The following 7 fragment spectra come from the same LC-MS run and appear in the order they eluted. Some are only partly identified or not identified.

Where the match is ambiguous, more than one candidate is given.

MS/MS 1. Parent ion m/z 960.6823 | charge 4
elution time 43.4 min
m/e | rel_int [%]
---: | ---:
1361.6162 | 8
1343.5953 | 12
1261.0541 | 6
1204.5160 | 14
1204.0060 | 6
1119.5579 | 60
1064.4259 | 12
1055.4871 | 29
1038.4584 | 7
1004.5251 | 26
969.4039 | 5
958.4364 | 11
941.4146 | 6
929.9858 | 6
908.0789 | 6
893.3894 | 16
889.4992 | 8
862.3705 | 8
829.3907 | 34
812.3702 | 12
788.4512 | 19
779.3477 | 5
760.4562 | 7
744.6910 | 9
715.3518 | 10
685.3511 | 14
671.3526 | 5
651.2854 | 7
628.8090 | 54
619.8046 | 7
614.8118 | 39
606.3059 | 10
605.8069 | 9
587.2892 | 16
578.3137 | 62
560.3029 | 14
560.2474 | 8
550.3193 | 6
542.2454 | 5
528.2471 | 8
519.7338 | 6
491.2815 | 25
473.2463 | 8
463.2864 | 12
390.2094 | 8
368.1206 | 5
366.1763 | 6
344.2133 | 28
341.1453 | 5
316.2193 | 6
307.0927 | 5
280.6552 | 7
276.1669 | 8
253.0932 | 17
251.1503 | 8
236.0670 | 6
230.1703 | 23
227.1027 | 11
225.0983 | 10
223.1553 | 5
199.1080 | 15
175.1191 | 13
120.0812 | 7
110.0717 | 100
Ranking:
#1 (tmt)-NFSPLTDDHLFQADREN(deam)SDSSNPENQNM(ox)NTR, 50%
#2 (tmt)-NFSPLTDDHLFQADRENSDSSN(deam)PENQNM(ox)NTR, 20%
#3 (tmt)-NFSPLTDDHLFQ(deam)ADRENSDSSNPENQNM(ox)NTR, 15%
#4 (tmt)-NFSPLTDDHLFQADRENSDSSNPENQNM(ox)NTR via the M+1 peak, 5%
Precursor neutral mass: 3838.700 Da
Peak assignments (best match): 110.0717 (imm. H); 120.0812 (imm. F); 175.1191 (y1); 199.1080 (internal PE-CO); 223.1553 (internal HL-CO); 225.0983 (internal DH-CO); 227.1027 (internal PE); 230.1703 (tag ion); 251.1503 (internal HL); 253.0932 (internal DH); 276.1669 (y2); 316.2193 (a1); 341.1453 (internal NPE); 344.2133 (b1); 366.1763 (internal DHL); 368.1206 (internal DDH); 390.2094 (y3); 463.2864 (a2); 473.2463 (y4-CH4SO); 491.2815 (b2); 528.2471 (y9-CH4SO++); 542.2454 (internal PLTDD); 550.3193 (a3); 560.2474 (y9++); 560.3029 (b3-H2O); 578.3137 (b3); 587.2892 (y5-CH4SO); 619.8046 (b9-H2O++); 628.8090 (b9++); 651.2854 (y5); 685.3511 (b10++); 715.3518 (y6-CH4SO); 760.4562 (a5); 779.3477 (y6); 788.4512 (b5); 829.3907 (y7-CH4SO); 889.4992 (b6); 893.3894 (y7); 958.4364 (y8-CH4SO); 1004.5251 (b7); 1055.4871 (y9-CH4SO); 1119.5579 (b8); 1343.5953 (y12-CH4SO)

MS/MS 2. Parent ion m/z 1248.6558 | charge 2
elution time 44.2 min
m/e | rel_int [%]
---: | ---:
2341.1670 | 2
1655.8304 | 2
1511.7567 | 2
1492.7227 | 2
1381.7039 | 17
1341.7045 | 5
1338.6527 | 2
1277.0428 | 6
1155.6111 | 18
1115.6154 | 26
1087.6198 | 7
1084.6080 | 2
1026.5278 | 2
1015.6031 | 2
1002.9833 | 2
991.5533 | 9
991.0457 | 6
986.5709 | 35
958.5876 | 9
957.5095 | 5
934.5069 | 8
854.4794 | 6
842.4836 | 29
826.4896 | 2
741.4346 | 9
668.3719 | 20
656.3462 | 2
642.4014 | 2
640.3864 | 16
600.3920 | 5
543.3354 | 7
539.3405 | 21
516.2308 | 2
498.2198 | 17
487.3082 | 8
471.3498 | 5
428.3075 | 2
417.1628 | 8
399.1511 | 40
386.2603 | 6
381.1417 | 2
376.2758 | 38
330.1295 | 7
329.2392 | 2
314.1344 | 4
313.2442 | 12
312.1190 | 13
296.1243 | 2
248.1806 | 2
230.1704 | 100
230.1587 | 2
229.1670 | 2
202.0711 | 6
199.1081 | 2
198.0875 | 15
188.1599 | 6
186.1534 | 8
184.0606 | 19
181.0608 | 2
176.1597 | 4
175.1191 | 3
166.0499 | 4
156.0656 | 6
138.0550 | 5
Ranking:
#1 (tmt)-TQSVLK(succ)EPEPTDTTTYK(tmt), 90%
Modifications: a TMT 6/10/11-plex tag on the N-terminus, succinylation on K6 and a TMT 6/10/11-plex tag on K17
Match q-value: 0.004
Precursor neutral mass: 2495.297 Da
Peak assignments: 230.1704 (tag ion); 296.1243 (internal PTD-H2O); 314.1344 (internal PTD); 376.2758 (y1); 516.2308 (internal PTDTT); 539.3405 (y2); 640.3864 (y3); 741.4346 (y4); 842.4836 (y5); 957.5095 (y6); 986.5709 (b6); 1087.6198 (a7); 1115.6154 (b7); 1155.6111 (y8); 1341.7045 (b9); 1381.7039 (y10)

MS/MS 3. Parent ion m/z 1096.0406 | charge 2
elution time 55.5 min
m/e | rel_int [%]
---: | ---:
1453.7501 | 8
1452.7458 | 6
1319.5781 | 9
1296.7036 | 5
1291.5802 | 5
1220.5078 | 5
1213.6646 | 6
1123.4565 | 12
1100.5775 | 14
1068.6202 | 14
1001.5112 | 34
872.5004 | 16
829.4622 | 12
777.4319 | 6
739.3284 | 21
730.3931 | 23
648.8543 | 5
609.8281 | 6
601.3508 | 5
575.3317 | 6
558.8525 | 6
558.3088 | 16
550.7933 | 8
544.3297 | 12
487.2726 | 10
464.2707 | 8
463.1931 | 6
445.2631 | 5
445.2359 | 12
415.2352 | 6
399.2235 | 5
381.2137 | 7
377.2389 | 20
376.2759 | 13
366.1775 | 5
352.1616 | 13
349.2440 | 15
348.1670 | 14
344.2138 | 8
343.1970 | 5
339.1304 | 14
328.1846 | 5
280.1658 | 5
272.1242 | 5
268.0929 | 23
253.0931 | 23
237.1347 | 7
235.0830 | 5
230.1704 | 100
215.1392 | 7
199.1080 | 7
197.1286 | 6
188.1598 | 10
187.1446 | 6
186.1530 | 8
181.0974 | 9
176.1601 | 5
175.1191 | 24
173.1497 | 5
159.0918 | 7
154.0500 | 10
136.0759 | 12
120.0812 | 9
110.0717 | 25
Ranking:
#1 (tmt)-FSC(cam)DTD(-h2o)GEPVPTVTWLR, 65%
#2 (tmt)-FSC(cam)DTDGE(-h2o)PVPTVTWLR, 10%
#3 (tmt)-FSC(cam)DT(-h2o)DGEPVPTVTWLR, 10%
Precursor neutral mass: 2190.067 Da
Peak assignments (best match): 120.0812 (imm. F); 159.0918 (imm. W); 175.1191 (y1); 230.1704 (tag ion); 349.2440 (a1); 377.2389 (b1); 399.2235 (internal PTVT); 464.2707 (b2); 558.3088 (y4-NH3); 575.3317 (y4); 739.3284 (b4); 872.5004 (y7); 1068.6202 (y9); 1123.4565 (b8); 1220.5078 (b9); 1291.5802 (a10); 1319.5781 (b10); 1452.7458 (y13); 1453.7501 (y13 isotope)

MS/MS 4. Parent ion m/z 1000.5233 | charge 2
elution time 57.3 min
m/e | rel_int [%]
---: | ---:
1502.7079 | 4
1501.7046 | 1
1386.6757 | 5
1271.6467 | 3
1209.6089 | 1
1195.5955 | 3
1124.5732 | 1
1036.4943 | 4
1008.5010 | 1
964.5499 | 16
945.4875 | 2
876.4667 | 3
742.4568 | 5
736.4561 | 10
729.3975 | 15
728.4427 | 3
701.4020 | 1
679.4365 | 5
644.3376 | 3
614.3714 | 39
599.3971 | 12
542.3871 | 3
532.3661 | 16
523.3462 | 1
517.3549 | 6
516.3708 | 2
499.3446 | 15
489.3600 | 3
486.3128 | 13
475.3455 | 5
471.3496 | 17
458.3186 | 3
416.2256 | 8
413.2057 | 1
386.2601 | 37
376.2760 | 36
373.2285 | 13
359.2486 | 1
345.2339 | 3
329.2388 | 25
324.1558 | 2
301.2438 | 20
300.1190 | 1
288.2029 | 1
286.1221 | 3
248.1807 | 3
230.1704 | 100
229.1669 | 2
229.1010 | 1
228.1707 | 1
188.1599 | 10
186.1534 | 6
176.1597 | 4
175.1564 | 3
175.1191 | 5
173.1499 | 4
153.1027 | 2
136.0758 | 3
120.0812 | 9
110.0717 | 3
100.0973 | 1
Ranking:
#1 (tmt)-VGIN(deam)DFC(cam)PMGFGVK(tmt), 99%
Modifications: a TMT 6/10/11-plex tag on the N-terminus, deamidation on N4, carbamidomethylation on C7 and a TMT 6/10/11-plex tag on K14
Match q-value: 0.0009
Precursor neutral mass: 1999.032 Da
Peak assignments: 120.0812 (imm. F); 229.1010 (internal PM); 230.1704 (tag ion); 286.1221 (internal PMG); 301.2438 (a1); 329.2388 (b1); 359.2486 (y1-NH3); 376.2760 (y1); 386.2601 (b2); 458.3186 (y2-NH3); 471.3496 (a3); 475.3455 (y2); 499.3446 (b3); 532.3661 (y3); 614.3714 (b4); 679.4365 (y4); 701.4020 (a5); 729.3975 (b5); 736.4561 (y5); 876.4667 (b6); 964.5499 (y7); 1008.5010 (a7); 1036.4943 (b7); 1124.5732 (y8); 1271.6467 (y9); 1386.6757 (y10); 1501.7046 (y11)

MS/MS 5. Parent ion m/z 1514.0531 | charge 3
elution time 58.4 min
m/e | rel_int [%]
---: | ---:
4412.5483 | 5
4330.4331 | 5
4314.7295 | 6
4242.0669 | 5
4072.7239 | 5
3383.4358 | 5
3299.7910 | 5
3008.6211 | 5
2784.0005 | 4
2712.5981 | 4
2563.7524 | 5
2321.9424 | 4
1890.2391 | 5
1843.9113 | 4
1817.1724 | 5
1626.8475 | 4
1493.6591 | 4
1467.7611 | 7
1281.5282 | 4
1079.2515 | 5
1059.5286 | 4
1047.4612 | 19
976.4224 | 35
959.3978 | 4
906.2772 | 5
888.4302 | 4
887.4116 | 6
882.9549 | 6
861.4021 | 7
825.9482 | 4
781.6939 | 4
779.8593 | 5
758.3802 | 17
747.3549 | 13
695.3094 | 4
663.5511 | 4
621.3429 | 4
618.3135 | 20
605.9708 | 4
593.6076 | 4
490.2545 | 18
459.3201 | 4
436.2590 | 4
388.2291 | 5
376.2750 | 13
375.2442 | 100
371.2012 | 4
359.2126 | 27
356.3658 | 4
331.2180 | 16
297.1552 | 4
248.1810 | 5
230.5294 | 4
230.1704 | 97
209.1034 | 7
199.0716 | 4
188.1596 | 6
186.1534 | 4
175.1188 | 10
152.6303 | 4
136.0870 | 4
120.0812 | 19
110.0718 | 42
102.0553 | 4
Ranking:
#1 (tmt)-EMQENDASM(ox)QNVVFDYLHATAFQGTPLAQAVEGPSENVR via the M+1 peak, 75%
#2 (tmt)-EMQENDASM(ox)QNVVFDYLHATAFQGTPLAQ(deam)AVEGPSENVR, 10%
#3 other, 15%
Precursor neutral mass: 4539.137 Da (M+1 peak)
Peak assignments (best match): 102.0553 (imm. E); 110.0718 (imm. H); 120.0812 (imm. F); 175.1188 (y1); 230.1704 (tag ion); 331.2180 (a1); 359.2126 (b1); 371.2012 (y3-NH3); 388.2291 (y3); 490.2545 (b2); 618.3135 (b3); 747.3549 (b4); 758.3802 (y7); 861.4021 (b5); 887.4116 (y8); 959.3978 (b6-NH3); 976.4224 (b6); 1047.4612 (b7); 1281.5282 (b9)

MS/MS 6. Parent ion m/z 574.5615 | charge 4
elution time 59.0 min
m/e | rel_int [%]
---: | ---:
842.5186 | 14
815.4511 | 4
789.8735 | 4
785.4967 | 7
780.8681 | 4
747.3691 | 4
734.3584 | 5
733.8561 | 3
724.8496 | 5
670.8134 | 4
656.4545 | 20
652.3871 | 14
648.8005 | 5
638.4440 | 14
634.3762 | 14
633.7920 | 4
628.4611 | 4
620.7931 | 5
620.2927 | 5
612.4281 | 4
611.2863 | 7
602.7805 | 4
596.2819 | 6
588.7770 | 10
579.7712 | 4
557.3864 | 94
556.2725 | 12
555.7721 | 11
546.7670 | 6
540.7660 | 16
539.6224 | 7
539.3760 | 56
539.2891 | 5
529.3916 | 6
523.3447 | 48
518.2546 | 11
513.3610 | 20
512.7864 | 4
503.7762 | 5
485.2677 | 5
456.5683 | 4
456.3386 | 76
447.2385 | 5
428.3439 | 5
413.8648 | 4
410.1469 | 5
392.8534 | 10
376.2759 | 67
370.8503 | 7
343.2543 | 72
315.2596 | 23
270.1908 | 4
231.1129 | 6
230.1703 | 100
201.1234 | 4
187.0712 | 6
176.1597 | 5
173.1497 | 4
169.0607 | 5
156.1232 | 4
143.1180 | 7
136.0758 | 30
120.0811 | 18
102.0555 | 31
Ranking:
#1 (tmt)-ILTVEGLTEGSLYEFK(tmt) with a calcium ion in place of two protons (+37.947 Da); the site is not settled, 90%
Precursor neutral mass: 2294.217 Da
Peak assignments: 102.0555 (imm. E); 120.0811 (imm. F); 136.0758 (imm. Y); 169.0607 (internal EG-H2O); 187.0712 (internal EG); 201.1234 (internal TV); 230.1703 (tag ion); 315.2596 (a1); 343.2543 (b1); 376.2759 (y1); 428.3439 (a2); 456.3386 (b2); 523.3447 (y2); 529.3916 (a3); 539.3760 (b3-H2O); 557.3864 (b3); 611.2863 (y8-H2O++); 620.2927 (y8++); 620.7931 (y8++ isotope); 628.4611 (a4); 634.3762 (y3-H2O); 638.4440 (b4-H2O); 652.3871 (y3); 656.4545 (b4); 670.8134 (y9++); 785.4967 (b5); 815.4511 (y4); 842.5186 (b6)

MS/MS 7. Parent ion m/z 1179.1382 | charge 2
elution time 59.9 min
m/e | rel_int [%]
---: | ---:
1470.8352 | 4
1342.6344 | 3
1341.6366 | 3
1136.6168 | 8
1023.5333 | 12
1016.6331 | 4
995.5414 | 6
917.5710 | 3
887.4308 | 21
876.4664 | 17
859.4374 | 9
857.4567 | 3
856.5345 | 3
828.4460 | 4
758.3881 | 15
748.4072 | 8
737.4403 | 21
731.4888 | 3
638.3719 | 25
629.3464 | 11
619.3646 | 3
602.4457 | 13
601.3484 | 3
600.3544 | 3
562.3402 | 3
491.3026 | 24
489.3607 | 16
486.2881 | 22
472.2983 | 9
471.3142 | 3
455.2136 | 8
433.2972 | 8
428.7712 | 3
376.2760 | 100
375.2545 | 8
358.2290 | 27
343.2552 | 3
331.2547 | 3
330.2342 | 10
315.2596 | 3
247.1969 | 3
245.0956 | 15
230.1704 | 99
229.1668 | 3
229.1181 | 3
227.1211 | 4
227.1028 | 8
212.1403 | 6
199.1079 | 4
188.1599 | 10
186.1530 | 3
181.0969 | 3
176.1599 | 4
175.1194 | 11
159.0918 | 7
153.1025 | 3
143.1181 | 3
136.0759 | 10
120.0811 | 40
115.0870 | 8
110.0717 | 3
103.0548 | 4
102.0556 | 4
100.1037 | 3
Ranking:
#1 (tmt)-QQE(me)EEPEIDVWELLK(tmt), 90%
Modifications: a TMT 6/10/11-plex tag on the N-terminus, methylation on E3 and a TMT 6/10/11-plex tag on K15
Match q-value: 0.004
Precursor neutral mass: 2356.262 Da
Peak assignments: 102.0556 (imm. E); 159.0918 (imm. W); 230.1704 (tag ion); 330.2342 (a1); 358.2290 (b1); 376.2760 (y1); 455.2136 (internal PEID); 486.2881 (b2); 489.3607 (y2); 601.3484 (a3); 602.4457 (y3); 629.3464 (b3); 731.4888 (y4); 758.3881 (b4); 859.4374 (a5); 887.4308 (b5); 917.5710 (y5); 1016.6331 (y6); 1341.6366 (b9); 1342.6344 (b9 isotope); 1470.8352 (y10)

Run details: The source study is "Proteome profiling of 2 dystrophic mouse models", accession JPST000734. The sample analysed here came from Mus musculus. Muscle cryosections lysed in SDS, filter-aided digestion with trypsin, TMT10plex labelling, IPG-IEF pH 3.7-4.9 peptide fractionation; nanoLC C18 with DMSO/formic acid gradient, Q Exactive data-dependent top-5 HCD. Experimental condition: strain: C57BL/6 background; material: tibialis anterior muscle; health: mixed: healthy and Duchenne muscular dystrophy models; multiplexed genotypes: wild type, mdx, mdx52 (3 mice each); fraction: IEF fraction 17. The sample was digested using trypsin. Fragmentation was carried out by HCD, with Q Exactive as the instrument.